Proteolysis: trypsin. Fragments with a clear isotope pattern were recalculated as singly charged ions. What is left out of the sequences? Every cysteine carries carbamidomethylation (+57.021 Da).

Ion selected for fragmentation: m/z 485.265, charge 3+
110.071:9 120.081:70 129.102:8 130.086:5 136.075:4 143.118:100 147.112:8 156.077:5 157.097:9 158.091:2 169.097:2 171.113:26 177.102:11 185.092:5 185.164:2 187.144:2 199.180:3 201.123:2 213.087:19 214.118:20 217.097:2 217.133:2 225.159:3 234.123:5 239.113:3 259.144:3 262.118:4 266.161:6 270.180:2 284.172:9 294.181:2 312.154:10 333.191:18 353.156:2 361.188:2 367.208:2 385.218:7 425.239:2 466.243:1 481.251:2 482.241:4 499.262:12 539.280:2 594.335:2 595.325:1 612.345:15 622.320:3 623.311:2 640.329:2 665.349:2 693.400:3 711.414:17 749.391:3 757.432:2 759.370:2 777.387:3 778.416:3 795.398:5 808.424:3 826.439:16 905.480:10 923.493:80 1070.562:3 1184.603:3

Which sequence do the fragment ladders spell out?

At charge 3+, a precursor m/z of 485.265 gives a neutral mass of 1452.773 Da.

y series, C-terminal residue first, counted from water plus a proton (19.018):
y1 147.112: +128.094 = K
y2 284.172: +137.060 = H
y3 385.218: +101.046 = T
y4 499.262: +114.044 = N
y5 612.345: +113.083 = L/I
y6 711.414: +99.069 = V
y7 826.439: +115.025 = D
y8 923.493: +97.054 = P
y9 1070.562: +147.069 = F
y? 1184.603: +114.041 = tentatively N, or G + G
Last y ion to MH+: 269.18 = maybe L/I + R; order not shown

b ladder from the N-terminus, baseline proton = 1.007:
b2 171.113: +170.106 = maybe A + V, or G + L/I; order not shown
b3 270.180: +99.067 = V

These singly charged ions give only part of the sequence: <170.106>V<114.041>FPDVLNTHK. L is written for L/I.

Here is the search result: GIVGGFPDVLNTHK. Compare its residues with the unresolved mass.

170.106 = GI (calculated 170.106)
114.041 = GG (calculated 114.043)
The whole peptide comes to 1452.773 Da, against 1452.773 measured.

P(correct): 99%
Explained peaks: a2+ (143.118), y8+ (923.493), Imm-F (120.081), b2+ (171.113), internal VGG (214.118), internal PD (213.087), y6+ (711.414), y7+ (826.439), y5+ (612.345), y4+ (499.262), internal PDV (312.154), y8-H2O+ (905.480), internal VG (157.097), Imm-H (110.071), y2+ (284.172), y1+ (147.112), y1-H2O+ (129.102), y3+ (385.218), y2-H2O+ (266.161), internal PD-CO (185.092), y1-NH3+ (130.086), internal GGF (262.118), internal TH (239.113), y7-H2O+ (808.424), y9+ (1070.562), y11+ (1184.603), y6-H2O+ (693.400), internal PDVLNT (640.329), internal PDVL (425.239), internal PDVLN (539.280), b3+ (270.180), y4-H2O+ (481.251), y5-H2O+ (594.335), y3-H2O+ (367.208), internal NTH (353.156), internal VGGF (361.188), y5-NH3+ (595.325), internal LNTH (466.243)